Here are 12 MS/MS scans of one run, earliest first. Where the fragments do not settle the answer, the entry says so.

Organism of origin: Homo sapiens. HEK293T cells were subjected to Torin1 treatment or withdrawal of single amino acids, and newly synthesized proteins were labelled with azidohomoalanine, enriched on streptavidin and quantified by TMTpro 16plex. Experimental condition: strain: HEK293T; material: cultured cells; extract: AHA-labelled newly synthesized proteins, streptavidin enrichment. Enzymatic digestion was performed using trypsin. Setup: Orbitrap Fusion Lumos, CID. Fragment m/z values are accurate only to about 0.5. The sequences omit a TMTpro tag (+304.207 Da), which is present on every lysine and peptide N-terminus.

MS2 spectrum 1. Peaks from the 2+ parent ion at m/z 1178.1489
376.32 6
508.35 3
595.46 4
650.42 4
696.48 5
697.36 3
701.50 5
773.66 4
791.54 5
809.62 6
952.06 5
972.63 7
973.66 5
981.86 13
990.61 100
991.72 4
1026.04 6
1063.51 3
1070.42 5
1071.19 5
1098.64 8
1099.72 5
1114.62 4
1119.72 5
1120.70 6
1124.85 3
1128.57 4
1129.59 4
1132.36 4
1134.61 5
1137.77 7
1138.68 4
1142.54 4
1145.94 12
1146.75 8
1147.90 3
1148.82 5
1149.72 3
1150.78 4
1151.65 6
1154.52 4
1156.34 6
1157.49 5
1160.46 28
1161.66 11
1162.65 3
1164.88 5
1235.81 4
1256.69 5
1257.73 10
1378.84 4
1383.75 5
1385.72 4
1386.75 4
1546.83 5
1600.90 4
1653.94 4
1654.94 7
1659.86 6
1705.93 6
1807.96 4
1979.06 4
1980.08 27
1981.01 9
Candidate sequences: unknown

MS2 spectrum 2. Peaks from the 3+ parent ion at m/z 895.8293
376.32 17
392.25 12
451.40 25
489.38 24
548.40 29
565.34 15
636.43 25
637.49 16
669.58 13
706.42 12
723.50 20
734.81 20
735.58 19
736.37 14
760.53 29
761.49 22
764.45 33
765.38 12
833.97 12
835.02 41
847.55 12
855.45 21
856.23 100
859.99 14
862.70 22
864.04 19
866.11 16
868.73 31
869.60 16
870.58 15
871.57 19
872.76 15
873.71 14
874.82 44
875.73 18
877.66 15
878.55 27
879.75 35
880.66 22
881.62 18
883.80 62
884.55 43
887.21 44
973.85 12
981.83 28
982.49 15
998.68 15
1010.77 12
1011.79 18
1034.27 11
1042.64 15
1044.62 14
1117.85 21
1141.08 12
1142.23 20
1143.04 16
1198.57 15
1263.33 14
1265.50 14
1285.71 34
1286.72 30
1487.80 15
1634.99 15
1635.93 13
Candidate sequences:
* LTLQPVDN(deam)STISLQM(ox)GTNK, less likely, 30%
* LTLQ(deam)PVDNSTISLQM(ox)GTNK, less likely, 25%
* LTLQPVDNSTISLQM(ox)GTNK picked at isotope +1, less likely, 15%
* another sequence or form, less likely, 30%
Peaks accounted for for the first candidate:
548.40 y2-17
760.53 b4
451.40 y1
723.50 y4
1487.80 b11
982.49 b15^2
998.68 y6
1198.57 y8
565.34 y2
1010.77 b16^2
706.42 y4-17

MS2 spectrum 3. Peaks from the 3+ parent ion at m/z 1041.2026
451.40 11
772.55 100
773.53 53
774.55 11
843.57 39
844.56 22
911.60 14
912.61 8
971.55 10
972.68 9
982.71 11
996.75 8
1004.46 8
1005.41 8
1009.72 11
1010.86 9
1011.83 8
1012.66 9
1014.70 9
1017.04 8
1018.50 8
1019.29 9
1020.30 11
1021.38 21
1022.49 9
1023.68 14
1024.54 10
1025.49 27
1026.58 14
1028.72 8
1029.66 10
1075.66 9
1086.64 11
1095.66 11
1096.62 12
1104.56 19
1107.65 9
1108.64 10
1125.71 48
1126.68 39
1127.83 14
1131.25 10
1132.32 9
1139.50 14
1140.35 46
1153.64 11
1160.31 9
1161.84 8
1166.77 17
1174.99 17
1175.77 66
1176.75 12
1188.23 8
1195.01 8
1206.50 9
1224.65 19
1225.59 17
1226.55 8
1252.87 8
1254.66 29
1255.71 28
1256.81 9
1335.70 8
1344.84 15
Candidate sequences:
* SDYQLTIEPLLEQ(deam)EADGAAPQLTASR, more likely than not, 65%
* SDYQLTIEPLLEQEADGAAPQLTASR picked at isotope +1, less likely, 15%
* SDYQ(deam)LTIEPLLEQEADGAAPQLTASR, less likely, 5%
A deamidated peptide is hard to tell from a heavier isotope of the unmodified one.
Organism: Homo sapiens
Peaks accounted for for the first candidate:
772.55 y7
1175.77 b19^2
773.53 y7+i
1125.71 b7
1140.35 b18^2
843.57 y8
1126.68 b7+i
1254.66 b8
1255.71 b8+i
844.56 y8+i
1104.56 b17^2
1166.77 b19-18^2
1344.84 b22^2
911.60 b5
1095.66 b17-18^2
1009.72 b15-18^2
1086.64 y11
1131.25 b18-18^2
971.55 y10
1108.64 b7-17
1107.65 b7-18
1012.66 b6
912.61 b5+i
1018.50 b15^2

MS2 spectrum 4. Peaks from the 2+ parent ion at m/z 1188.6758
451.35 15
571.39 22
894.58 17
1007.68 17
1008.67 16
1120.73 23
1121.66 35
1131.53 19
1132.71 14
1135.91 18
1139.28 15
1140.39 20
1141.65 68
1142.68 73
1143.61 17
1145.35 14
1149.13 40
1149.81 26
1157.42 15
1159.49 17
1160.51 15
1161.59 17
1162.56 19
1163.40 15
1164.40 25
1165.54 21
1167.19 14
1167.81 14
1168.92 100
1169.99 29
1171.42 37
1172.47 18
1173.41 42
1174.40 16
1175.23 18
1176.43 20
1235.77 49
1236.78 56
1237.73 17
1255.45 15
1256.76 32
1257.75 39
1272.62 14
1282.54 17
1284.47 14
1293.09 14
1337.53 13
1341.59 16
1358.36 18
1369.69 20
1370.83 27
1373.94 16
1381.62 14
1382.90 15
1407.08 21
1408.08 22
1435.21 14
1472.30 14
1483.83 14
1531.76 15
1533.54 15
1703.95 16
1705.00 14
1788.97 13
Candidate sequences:
* ALNAGYILN(deam)GLTVSIPGLER, more likely than not, 70%
* another sequence or form, less likely, 30%
Peaks accounted for:
1141.65 y11
1235.77 b9
1256.76 y12
1120.73 b8
571.39 y5
1369.69 y13
894.58 b6
1007.68 b7
1788.97 b15-17

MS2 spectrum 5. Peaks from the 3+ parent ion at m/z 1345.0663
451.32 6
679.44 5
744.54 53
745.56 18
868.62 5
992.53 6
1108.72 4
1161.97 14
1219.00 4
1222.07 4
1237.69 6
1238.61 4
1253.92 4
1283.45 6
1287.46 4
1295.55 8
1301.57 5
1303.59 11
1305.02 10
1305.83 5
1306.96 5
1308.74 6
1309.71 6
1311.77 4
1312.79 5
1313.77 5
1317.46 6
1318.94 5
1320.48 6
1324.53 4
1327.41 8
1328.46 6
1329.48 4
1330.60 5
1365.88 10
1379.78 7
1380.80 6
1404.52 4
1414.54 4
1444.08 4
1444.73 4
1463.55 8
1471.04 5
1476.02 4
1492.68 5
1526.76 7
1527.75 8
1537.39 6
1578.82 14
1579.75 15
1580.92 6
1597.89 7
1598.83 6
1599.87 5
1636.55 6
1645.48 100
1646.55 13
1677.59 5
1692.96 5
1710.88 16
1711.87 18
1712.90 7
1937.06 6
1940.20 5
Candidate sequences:
* GSMVGPFQEAAFALPVSGMDKPVFTDPPVK picked at isotope +1, about even, 40%
* GSMVGPFQ(deam)EAAFALPVSGMDKPVFTDPPVK, less likely, 15%
* another sequence or form, about even, 45%
A deamidated peptide is hard to tell from a heavier isotope of the unmodified one.
Peaks accounted for for the first candidate:
744.54 y4
1711.87 b14+i
745.56 y4+i
1710.88 b14
1578.82 b25-17^2 or b25-18^2
1161.97 y16^2
1463.55 b23^2
1327.41 y19^2
1597.89 b13
1379.78 b11
1526.76 b12
1598.83 b13+i
1237.69 b9
1308.74 b10
451.32 y1
1380.80 b11+i
679.44 b4
1677.59 y26^2
1692.96 b14-18
868.62 y10^2
1253.92 y18^2
1108.72 b8
1238.61 b9+i

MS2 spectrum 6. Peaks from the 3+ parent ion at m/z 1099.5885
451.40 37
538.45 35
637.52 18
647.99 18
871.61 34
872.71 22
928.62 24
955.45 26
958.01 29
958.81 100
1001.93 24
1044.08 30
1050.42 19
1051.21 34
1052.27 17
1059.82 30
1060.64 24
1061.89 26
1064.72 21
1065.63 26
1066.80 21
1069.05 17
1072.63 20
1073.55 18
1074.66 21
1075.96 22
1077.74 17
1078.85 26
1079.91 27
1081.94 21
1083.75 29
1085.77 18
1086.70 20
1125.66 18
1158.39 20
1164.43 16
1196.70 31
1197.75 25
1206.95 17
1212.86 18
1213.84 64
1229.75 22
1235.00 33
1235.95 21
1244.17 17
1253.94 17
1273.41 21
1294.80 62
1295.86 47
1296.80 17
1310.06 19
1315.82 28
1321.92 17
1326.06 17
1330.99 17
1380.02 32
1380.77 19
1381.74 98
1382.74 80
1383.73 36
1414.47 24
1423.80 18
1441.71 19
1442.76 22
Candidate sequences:
* SGSLEFSIAGQPN(deam)DFFPVQVSFVSK, about even, 50%
* SGSLEFSIAGQ(deam)PNDFFPVQVSFVSK, about even, 45%
The doubt is over which residue is modified.
Organism: Homo sapiens
Peaks accounted for for the first candidate:
958.81 y14^2
1381.74 b11
1382.74 b11+i
1213.84 b20^2
1294.80 y9
1295.86 y9+i
451.40 y1
538.45 y2
871.61 y5
1051.21 y16^2
1380.02 b23^2
1196.70 b9
1197.75 y8
928.62 b15^2
872.71 y5+i
1086.70 y17^2
637.52 y3
1423.80 b24^2 or y10-18
647.99 y9^2
1125.66 b8
1330.99 b22^2
1077.74 y17-18^2
1321.92 b22-18^2
1164.43 b19^2

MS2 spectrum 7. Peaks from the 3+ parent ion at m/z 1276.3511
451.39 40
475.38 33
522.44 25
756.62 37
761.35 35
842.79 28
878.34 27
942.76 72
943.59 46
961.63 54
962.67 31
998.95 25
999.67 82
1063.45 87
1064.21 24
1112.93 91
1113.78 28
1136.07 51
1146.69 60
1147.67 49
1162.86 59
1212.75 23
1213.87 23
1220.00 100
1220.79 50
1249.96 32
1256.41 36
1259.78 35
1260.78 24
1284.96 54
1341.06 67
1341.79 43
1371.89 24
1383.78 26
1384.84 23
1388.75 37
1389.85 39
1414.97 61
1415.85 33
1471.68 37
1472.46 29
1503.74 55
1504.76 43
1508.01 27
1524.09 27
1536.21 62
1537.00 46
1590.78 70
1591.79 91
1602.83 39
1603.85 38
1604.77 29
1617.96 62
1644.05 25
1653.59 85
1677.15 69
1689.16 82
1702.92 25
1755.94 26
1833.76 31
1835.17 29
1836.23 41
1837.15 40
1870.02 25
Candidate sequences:
* GLPQLGTLGAGN(deam)HYAEIQVVDEIFNEYAAK, about even, 55%
* GLPQ(deam)LGTLGAGNHYAEIQVVDEIFNEYAAK, less likely, 15%
* GLPQLGTLGAGNHYAEIQ(deam)VVDEIFNEYAAK, less likely, 15%
The doubt is over which residue is modified.
Organism: Homo sapiens
Peaks accounted for for the first candidate:
1220.00 b21^2
1653.59 b28^2
1689.16 b29^2
999.67 y6 or b17^2
1677.15 y28^2
1536.21 b26^2
1617.96 b27^2
1414.97 b24^2
1146.69 y7
1162.86 b20^2
1503.74 y10
1284.96 b22^2
1147.67 y7+i
1504.76 y10+i
451.39 y1
1602.83 y11
1389.85 y9+i
1603.85 y11+i
1471.68 b25^2
756.62 y4
1388.75 y9
1259.78 y8
475.38 b2
1508.01 y25^2
878.34 b15^2
1755.94 b15
522.44 y2
1371.89 y9-17 or y22^2
1260.78 y8+i
1212.75 b10

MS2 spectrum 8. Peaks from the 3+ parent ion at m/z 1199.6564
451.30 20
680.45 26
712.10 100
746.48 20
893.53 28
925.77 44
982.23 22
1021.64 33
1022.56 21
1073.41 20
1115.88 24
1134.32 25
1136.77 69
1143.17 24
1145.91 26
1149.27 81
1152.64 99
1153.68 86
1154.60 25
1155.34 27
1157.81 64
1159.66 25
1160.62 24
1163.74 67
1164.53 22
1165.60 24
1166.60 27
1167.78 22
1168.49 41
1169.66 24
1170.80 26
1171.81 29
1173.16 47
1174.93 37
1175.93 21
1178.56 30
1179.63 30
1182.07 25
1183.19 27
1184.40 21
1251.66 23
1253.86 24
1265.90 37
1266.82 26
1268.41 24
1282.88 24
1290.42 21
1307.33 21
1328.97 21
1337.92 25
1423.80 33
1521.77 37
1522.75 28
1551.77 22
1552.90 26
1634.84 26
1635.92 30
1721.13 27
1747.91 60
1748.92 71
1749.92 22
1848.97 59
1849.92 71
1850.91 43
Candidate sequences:
* AIEQFQTENGVLLPSLQSALPFLDLHGTPR picked at isotope +1, more likely than not, 75%
* AIEQFQTENGVLLPSLQ(deam)SALPFLDLHGTPR, less likely, 10%
* AIEQFQTEN(deam)GVLLPSLQSALPFLDLHGTPR, less likely, 5%
A deamidated peptide is hard to tell from a heavier isotope of the unmodified one.
Organism: Homo sapiens
Peaks accounted for for the first candidate:
1152.64 y10
1153.68 y10+i
1748.92 b13+i
1849.92 y17+i
1747.91 b13
1848.97 y17
1173.16 y22^2
1521.77 b11
1265.90 y11
1423.80 y13
1021.64 b6
1635.92 b12+i
893.53 b5
1522.75 b11+i
1166.60 b19^2
680.45 y6
1634.84 b12
1552.90 y14+i
1266.82 y11+i
1251.66 b8
1551.77 y14
1022.56 b6+i
746.48 b4

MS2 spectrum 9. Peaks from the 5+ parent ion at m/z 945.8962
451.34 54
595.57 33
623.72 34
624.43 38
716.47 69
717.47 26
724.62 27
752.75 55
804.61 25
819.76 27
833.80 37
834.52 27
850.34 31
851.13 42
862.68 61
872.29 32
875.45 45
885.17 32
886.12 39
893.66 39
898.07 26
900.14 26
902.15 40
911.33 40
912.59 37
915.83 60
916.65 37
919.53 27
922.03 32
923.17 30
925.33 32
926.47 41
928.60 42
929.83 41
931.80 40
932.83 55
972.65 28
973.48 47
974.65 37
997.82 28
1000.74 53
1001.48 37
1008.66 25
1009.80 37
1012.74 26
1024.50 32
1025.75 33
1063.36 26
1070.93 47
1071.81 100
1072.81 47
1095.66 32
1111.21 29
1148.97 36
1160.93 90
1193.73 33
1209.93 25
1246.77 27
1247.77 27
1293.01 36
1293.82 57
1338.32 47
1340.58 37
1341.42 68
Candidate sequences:
* QLGIPTANFPEQVVDNLPADISTGIYYGWASVGSGDVHK picked at isotope +1, more likely than not, 80%
* QLGIPTANFPEQVVDN(deam)LPADISTGIYYGWASVGSGDVHK, less likely, 5%
* another sequence or form, less likely, 15%
A deamidated peptide is hard to tell from a heavier isotope of the unmodified one.
Organism: Homo sapiens
Peaks accounted for for the first candidate:
716.47 b4
451.34 y1
1293.01 y22^2
1246.77 b9
717.47 b4+i
900.14 y23^3 or b14^2

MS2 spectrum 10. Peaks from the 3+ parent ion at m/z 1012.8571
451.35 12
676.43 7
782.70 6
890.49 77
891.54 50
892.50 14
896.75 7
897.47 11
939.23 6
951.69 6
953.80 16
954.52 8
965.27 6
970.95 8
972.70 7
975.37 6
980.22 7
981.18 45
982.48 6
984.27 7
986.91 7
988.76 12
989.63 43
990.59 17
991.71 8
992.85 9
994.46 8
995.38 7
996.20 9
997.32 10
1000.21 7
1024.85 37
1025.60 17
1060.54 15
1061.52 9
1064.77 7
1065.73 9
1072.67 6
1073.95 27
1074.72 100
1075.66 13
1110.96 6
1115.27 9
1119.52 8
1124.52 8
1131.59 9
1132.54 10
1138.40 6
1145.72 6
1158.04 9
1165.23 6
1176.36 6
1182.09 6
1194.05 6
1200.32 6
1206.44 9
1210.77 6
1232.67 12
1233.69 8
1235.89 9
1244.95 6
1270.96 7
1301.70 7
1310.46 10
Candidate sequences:
* H(ox)SQDLAFLSMLNDIAAVPATAMPFR, less likely, 35%
* another sequence or form, more likely than not, 65%
Peaks accounted for:
890.49 y8
891.54 y8+i
989.63 y9
1024.85 b16^2
1073.95 b17^2
990.59 y9+i
953.80 b14^2
1060.54 y10
451.35 b5^2
1232.67 b8
1061.52 y10+i
1131.59 y11
1158.04 b19^2
1233.69 b8+i
954.52 b6-18
1119.52 b7
1301.70 b9-18

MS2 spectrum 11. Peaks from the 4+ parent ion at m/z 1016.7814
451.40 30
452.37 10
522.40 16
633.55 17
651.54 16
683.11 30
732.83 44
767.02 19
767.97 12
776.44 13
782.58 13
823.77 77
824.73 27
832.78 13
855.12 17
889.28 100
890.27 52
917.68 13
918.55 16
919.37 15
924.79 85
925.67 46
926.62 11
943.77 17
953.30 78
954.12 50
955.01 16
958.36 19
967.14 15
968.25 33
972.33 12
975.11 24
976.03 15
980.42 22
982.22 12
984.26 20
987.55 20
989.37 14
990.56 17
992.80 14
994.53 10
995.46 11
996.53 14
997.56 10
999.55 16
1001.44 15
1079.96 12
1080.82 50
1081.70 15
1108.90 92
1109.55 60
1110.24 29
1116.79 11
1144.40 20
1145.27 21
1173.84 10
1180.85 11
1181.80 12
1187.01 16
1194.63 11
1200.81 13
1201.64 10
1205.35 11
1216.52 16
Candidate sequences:
* DLDQASMEAVVSLLAGLPLQPEEGDGVELMEAK picked at isotope +1, about even, 60%
* DLDQ(deam)ASMEAVVSLLAGLPLQPEEGDGVELMEAK, less likely, 20%
* another sequence or form, less likely, 20%
Peaks accounted for for the first candidate:
1108.90 y18^2
953.30 b16^2
451.40 y1
1144.40 y19^2
651.54 y3
522.40 y2
776.44 b4
782.58 y4
1200.81 y20^2
1180.85 y8
1194.63 b8
452.37 y1+i

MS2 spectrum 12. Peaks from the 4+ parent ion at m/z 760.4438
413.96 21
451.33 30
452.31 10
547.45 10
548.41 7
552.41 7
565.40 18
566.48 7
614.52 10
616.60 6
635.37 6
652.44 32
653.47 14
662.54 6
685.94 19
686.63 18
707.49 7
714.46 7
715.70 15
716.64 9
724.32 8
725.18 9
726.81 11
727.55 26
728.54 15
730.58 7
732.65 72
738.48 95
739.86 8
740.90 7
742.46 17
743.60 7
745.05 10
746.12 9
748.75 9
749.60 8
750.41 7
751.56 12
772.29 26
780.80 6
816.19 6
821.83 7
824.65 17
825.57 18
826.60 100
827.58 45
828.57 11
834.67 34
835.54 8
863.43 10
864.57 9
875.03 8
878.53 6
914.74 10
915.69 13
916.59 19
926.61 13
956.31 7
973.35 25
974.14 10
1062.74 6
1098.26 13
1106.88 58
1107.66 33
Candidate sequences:
* VPLLVPGLNYPLETFVESLSNK picked at isotope +1, highly likely, 85%
* another sequence or form, less likely, 15%
Mods: only the fixed ones | Bond coverage: 7 of 21 | Organism: Homo sapiens
Peaks accounted for:
826.60 b5
1106.88 y17^2
827.58 b5+i
834.67 y12^2
652.44 y3
451.33 y1
727.55 b4
973.35 y14^2
565.40 y2
728.54 b4+i
653.47 y3+i
547.45 y2-18 or b8^2
452.31 y1+i
614.52 b3 or y8^2
566.48 y2+i
635.37 y3-17